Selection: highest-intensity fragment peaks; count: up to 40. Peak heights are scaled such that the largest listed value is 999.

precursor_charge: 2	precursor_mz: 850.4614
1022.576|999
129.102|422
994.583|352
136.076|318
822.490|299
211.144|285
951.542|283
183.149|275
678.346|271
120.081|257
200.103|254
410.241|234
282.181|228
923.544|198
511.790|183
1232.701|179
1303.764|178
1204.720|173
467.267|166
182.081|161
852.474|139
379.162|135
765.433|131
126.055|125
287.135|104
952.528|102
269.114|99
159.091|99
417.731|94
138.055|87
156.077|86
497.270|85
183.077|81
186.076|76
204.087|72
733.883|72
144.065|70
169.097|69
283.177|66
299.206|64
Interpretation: RLQAGPAASVAPIAQSY
Reliability: firm, 99%
Modified residues: none
Theoretical neutral mass: 1698.9053 Da
Error: +1.7 ppm
Explained intensity: 74%
Backbone bonds with an ion: 8 of 16
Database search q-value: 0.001
From protein: Uncharacterized protein (HERILL_LOCUS3987, A0A7R8YPZ6)
Species: Hermetia illucens
Precursor neutral mass: 1698.908 Da
Ions assigned:
- immonium Y, 136.076
- int(PA), 169.097
- y1, 182.081
- int(PI-CO), 183.149
- int(QA), 200.103
- int(PI), 211.144
- y2, 269.114
- int(API), 282.181
- int(AQS), 287.135
- y3-H2O, 379.162
- int(PIAQ), 410.241
- b9-H2O++, 417.731
- b10-H2O++, 467.267
- int(PIAQS), 497.270
- b11++, 511.790
- y6, 678.346
- b8, 765.433
- b9, 852.474
- a10, 923.544
- b10, 951.542
- a11, 994.583
- b11, 1022.576
- a13, 1204.720
- b13, 1232.701
- b14, 1303.764

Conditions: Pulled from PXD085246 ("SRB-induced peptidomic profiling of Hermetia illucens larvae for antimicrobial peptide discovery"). Source organism: Hermetia illucens. Whole larvae collected 24 h after injection were ground in liquid nitrogen and lysed in 8 M urea with protease inhibitor, sonicated and centrifuged; peptides were collected by ultrafiltration and analysed by EASY-nLC 1200 nanoLC-MS/MS on a Q Exactive HF-X. Recorded for this sample: material: whole larvae; time: fifth-instar larvae, 24 h after challenge; treatment: untreated control; extract: 8 M urea lysate, ultrafiltration filtrate (peptides). Digestion protocol: none (no protease). Fragmentation: HCD; instrument: Q Exactive HF-X.